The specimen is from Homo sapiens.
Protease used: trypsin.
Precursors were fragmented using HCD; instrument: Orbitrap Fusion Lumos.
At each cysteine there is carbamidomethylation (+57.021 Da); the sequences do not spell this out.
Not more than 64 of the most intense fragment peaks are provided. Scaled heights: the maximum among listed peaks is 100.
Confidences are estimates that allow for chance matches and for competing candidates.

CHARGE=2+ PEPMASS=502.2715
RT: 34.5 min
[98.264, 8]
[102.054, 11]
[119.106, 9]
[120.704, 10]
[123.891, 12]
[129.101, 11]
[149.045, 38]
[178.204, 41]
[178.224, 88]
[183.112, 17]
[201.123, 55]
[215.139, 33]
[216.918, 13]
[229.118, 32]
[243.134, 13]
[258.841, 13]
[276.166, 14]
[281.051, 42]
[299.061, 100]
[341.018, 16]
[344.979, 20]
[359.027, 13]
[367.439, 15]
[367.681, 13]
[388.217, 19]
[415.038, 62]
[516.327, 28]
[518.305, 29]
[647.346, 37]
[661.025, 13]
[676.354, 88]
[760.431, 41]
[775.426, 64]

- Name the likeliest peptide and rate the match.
  EVVCVK(gg)R, fairly high

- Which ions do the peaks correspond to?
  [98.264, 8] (none)
[102.054, 11] (a1+)
[119.106, 9] (none)
[120.704, 10] (none)
[123.891, 12] (none)
[129.101, 11] (none)
[149.045, 38] (none)
[178.204, 41] (none)
[178.224, 88] (none)
[183.112, 17] (none)
[201.123, 55] (a2+)
[215.139, 33] (none)
[216.918, 13] (none)
[229.118, 32] (b2+)
[243.134, 13] (none)
[258.841, 13] (none)
[276.166, 14] (none)
[281.051, 42] (none)
[299.061, 100] (none)
[341.018, 16] (none)
[344.979, 20] (none)
[359.027, 13] (none)
[367.439, 15] (none)
[367.681, 13] (none)
[388.217, 19] (y5++)
[415.038, 62] (none)
[516.327, 28] (y3+)
[518.305, 29] (none)
[647.346, 37] (none)
[661.025, 13] (none)
[676.354, 88] (y4+)
[760.431, 41] (none)
[775.426, 64] (y5+)

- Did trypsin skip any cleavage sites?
  None present.